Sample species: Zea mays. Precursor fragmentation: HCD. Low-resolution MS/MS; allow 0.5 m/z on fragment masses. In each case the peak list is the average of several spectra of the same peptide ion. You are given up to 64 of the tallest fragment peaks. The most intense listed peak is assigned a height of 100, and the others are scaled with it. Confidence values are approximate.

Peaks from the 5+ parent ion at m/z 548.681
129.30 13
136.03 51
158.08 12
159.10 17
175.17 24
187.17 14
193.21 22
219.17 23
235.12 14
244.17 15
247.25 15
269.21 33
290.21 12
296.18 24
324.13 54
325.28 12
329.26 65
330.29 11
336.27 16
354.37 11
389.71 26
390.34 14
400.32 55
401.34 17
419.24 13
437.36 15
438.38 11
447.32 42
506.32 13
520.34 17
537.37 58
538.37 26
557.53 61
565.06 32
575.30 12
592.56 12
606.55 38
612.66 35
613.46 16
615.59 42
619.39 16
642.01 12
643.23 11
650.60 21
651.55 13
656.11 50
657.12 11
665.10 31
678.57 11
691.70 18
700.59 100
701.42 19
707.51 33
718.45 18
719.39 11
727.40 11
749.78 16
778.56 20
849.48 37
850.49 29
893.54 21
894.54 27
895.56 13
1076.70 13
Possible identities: {"HWITLNEPHTVAVQGYDAGLHAPGR": "very strong"}
PTMs: none | Molecular formula: C123H183N37O35 | Calculated monoisotopic mass: 2738.3677 Da
Assigned peaks:
ion	m/z
y1	175.17
y3	329.26
y4	400.32
y5	537.37
y5 2+	269.21
y7	707.51
y7 2+	354.37
y8	778.56
y9	893.54
y11 2+	557.53
b2	324.13
b3	437.36
b3 2+	219.17
b7	894.54
b9 2+	565.06
b10 2+	615.59
b11 2+	665.10
b12 2+	700.59
b3-H2O	419.24
a2	296.18
b4-H2O or y5-NH3	520.34
immonium Y	136.03
immonium W	159.10
y4 13C	401.34
b7 13C	895.56